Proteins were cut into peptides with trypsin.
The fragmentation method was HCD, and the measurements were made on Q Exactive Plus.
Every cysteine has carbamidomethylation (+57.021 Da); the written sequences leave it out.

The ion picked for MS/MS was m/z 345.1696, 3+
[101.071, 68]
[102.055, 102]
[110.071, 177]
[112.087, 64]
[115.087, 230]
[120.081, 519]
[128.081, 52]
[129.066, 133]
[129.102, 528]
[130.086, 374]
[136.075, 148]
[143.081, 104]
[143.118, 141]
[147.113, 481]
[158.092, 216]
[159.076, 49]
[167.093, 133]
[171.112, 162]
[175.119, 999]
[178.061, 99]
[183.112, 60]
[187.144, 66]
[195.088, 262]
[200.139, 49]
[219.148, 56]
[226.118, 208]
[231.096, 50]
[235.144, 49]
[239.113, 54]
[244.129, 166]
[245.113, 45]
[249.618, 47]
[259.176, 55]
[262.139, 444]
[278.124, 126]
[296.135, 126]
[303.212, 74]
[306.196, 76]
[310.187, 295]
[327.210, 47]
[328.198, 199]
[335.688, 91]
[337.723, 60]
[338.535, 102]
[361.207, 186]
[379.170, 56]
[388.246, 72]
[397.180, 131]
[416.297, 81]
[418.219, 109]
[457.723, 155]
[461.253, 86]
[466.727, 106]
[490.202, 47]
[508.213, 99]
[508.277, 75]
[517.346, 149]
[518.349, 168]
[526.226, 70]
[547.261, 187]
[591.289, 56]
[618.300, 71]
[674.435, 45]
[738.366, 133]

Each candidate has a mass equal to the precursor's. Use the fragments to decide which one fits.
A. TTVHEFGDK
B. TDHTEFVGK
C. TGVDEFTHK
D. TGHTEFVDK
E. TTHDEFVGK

D.

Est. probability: 0.99
Fragment annotation: 129.10: y1-H2O; 120.08: imm. F; 147.11: y1; 262.14: y2; 130.09: y1-NH3; 361.21: y3; 110.07: imm. H; 244.13: y2-H2O; 457.72: y8-H2O^2; 738.37: y6; 397.18: b4; 278.12: b3-H2O; 296.14: b3; 466.73: y8^2; 102.06: imm. E; 508.21: b5-H2O; 508.28: y4; 526.23: b5; 379.17: b4-H2O; 159.08: b2; 245.11: y2-NH3